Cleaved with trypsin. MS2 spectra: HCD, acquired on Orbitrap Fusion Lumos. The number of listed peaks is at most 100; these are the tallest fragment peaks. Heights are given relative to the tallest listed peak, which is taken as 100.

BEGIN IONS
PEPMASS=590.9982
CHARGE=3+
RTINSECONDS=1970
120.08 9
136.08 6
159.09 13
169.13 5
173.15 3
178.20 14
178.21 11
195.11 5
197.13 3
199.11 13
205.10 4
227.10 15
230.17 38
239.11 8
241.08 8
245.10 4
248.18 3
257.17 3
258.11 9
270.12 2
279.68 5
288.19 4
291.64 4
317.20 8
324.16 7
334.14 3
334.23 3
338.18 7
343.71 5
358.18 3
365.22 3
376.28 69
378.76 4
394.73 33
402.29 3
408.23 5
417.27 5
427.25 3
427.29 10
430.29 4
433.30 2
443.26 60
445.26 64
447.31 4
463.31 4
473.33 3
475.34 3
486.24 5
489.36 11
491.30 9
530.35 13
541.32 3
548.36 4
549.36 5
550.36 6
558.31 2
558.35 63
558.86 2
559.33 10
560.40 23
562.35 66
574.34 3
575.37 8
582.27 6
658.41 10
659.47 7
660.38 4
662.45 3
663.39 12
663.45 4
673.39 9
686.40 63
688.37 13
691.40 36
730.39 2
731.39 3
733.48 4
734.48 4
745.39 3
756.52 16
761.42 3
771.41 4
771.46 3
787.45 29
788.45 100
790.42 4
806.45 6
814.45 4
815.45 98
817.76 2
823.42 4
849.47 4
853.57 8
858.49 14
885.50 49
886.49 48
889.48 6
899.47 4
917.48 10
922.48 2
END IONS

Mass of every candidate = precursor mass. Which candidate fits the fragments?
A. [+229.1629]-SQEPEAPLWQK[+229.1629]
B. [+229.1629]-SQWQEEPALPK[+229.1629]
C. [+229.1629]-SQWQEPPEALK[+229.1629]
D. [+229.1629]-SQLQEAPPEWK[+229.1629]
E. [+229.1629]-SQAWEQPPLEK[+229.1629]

Choice D ([+229.1629]-SQLQEAPPEWK[+229.1629]). The number of matched b and y ions is 3 for A, 4 for B, 5 for C, 13 for D and 3 for E.

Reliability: 0.99
Assigned peaks: 376.28 [y1], 562.35 [y2], 691.40 [y3], 788.45 [y4], 394.73 [y4++], 885.50 [y5], 443.26 [y5++], 317.20 [b1], 445.26 [b2], 558.35 [b3], 686.40 [b4], 815.45 [b5], 886.49 [b6], 673.39 [y3-H2O], 427.25 [b2-H2O], 541.32 [b3-NH3], 417.27 [a2], 530.35 [a3], 658.41 [a4], 787.45 [a5], 858.49 [a6], 195.11 [int(PP)], 199.11 [int(PE-CO)], 227.10 [int(PE)], 258.11 [int(QE)], 324.16 [int(PPE)], 159.09 [W immonium], 230.17 [cleaved tag]